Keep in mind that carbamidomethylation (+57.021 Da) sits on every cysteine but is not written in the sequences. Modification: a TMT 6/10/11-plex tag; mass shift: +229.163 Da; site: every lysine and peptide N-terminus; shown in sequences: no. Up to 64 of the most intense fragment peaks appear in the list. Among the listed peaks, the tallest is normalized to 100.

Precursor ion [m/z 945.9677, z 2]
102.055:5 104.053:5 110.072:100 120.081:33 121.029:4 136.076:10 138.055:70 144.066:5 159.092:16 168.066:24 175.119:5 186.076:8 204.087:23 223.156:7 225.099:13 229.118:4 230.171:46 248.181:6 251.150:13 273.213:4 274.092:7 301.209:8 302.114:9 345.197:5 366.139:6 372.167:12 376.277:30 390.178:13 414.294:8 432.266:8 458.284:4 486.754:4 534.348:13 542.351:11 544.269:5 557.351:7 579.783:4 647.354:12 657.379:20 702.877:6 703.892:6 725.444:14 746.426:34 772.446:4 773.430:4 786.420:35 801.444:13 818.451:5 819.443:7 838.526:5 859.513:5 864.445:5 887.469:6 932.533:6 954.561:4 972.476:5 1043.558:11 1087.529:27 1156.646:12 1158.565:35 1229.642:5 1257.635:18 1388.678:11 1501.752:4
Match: ALQDEWDAVMLHSF
Estimated confidence: 99%
Modifications: only the fixed ones
Elemental formula: C83[13C]4H128N19[15N]O25S
Theoretical neutral mass: 1889.9185 Da
Mass error: +1.3 ppm
Explained intensity: 52%
Bond coverage: 10 of 13
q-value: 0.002
Source protein: Pre-mRNA-processing factor 19 (PRPF19, Q9UMS4)
Location: 77-90
Observed mass: 1889.921 Da
Termini: one end was not made by the enzyme
Order not fixed by the main ion series: W6-D7, H12-F14
Peak labels:
mz,ion
110.072,immonium H
230.171,whole tag
786.420,b5
1158.565,b8
120.081,immonium F
1087.529,b7
657.379,b4
1257.635,b9
159.092,immonium W
225.099,internal HS
390.178,y3
251.150,internal LH
372.167,y3-H2O
1388.678,b10
542.351,b3
302.114,internal WD
301.209,b1
414.294,b2
223.156,internal LH-CO
1229.642,a9
104.053,immonium M
102.055,immonium E
273.213,a1
1501.752,b11

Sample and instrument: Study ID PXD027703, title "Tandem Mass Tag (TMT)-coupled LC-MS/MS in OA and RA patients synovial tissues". Sample from Homo sapiens. Conditions of this sample: run type: fraction series; material: synovial tissue; mixed groups: rheumatoid arthritis pools and osteoarthritis pools; extract: high pH reversed-phase peptide fraction. The peptides result from digestion with trypsin. The measurements used Q Exactive as the mass spectrometer and HCD for fragmentation.